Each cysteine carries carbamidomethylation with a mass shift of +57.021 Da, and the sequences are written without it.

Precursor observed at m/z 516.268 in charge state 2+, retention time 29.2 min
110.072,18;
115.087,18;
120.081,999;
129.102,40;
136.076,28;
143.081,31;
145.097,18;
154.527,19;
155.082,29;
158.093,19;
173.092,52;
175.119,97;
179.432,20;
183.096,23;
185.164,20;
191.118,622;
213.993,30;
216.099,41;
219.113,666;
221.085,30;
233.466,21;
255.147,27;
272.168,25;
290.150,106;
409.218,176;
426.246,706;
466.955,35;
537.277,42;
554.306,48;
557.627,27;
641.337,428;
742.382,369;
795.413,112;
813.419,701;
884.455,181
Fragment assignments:
* 175.119 = y1 +R
* 272.168 = y2 +P
* 426.246 = y4 +PG
* 554.306 = y5 +Q
* 641.337 = y6 +S
* 742.382 = y7 +T
* 813.419 = y8 +A
* 884.455 = y9 +A
* 219.113 = b2 +FA
* 290.150 = b3 +A
* 158.093 = y1-NH3
* 255.147 = y2-NH3
* 409.218 = y4-NH3
* 537.277 = y5-NH3
* 795.413 = y8-H2O
* 191.118 = a2
* 115.087 = internal AA-CO
* 143.081 = internal AA
* 145.097 = internal AT-CO
* 155.082 = internal PG
* 173.092 = internal AT
* 216.099 = internal SQ
* 120.081 = imm F
Hits: {"FAATSQPGPR": "99%"}
Elemental formula: C45H70N14O14 | Calculated monoisotopic mass: 1030.5196 Da | Explained intensity: 95% | Bonds covered: 8 of 9 | Species: Homo sapiens | Measured neutral mass: 1030.521 Da | Stretches of unproven order: P7-G8

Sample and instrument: Taxon: Homo sapiens. Fragmentation: HCD.